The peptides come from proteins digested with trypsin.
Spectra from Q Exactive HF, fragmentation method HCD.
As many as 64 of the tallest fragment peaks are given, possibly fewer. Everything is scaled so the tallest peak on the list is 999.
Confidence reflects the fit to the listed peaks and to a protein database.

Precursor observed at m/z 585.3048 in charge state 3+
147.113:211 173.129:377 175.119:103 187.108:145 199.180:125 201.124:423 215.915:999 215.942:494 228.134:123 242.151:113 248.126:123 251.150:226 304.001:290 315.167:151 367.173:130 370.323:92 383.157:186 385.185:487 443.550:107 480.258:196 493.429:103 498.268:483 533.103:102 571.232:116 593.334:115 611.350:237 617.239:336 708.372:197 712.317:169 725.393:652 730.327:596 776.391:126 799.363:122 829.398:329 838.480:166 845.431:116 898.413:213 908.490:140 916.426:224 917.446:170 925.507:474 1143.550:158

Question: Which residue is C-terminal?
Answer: Residue: glutamine (Q).

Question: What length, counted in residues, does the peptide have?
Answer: The peptide is 15 residues long.

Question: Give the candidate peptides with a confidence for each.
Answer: DKEEDLVSLNILHTQ
Probability: 99%

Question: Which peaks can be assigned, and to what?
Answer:
int(SL-CO) 173.13
int(VS) 187.11
int(SL) 201.12
int(LN) 228.13
y2 248.13
int(LH) 251.15
int(SLN) 315.17
y3-H2O 367.17
y3 385.19
y4-H2O 480.26
y4 498.27
y5-H2O 593.33
y5 611.35
b5 617.24
y6-NH3 708.37
b6-H2O 712.32
y6 725.39
b6 730.33
b7 829.40
y7 838.48
b8-H2O 898.41
y8-NH3 908.49
b8 916.43
y8 925.51
b10 1143.55